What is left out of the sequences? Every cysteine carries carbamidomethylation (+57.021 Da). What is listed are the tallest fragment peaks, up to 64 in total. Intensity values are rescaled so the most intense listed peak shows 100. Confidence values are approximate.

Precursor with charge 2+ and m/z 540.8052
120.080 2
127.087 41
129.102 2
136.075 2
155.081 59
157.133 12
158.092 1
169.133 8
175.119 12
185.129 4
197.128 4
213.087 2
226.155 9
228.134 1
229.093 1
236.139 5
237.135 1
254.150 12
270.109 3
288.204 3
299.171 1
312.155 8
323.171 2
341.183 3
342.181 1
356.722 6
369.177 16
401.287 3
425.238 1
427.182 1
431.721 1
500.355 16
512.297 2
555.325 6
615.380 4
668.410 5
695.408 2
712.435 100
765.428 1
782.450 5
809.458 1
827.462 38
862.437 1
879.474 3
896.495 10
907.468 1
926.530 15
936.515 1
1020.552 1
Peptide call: GPVDPDVLLR (99%)
PTMs: none; Calculated mass: 1079.5975 Da; Error: -1.5 ppm; Matched intensity: 84%; Bond coverage: 9 of 9; Source protein: Complement C1q A chain (LOC127371330, A0A8C4GNB7); Species: Dicentrarchus labrax
Fragment annotation: 712.435 y6; 155.081 b2; 127.087 a2; 827.462 y7; 500.355 y4; 369.177 b4; 926.530 y8; 254.150 b3; 175.119 y1; 226.155 a3; 312.155 PVD internal; 169.133 PV-CO internal; 356.722 y6++; 236.139 b3-H2O; 615.380 y5; 197.128 PV internal; 401.287 y3; 341.183 a4; 288.204 y2; 512.297 y9++; 695.408 y6-NH3; 213.087 DP internal; 425.238 PDVL internal; 158.092 y1-NH3; 427.182 VDPD internal; 809.458 y7-H2O

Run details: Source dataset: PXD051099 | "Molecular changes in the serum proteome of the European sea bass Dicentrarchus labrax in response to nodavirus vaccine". Sample source (organism): Dicentrarchus labrax. Proteolysis was carried out with trypsin. The experiment used Orbitrap Exploris 480 as its mass spectrometer.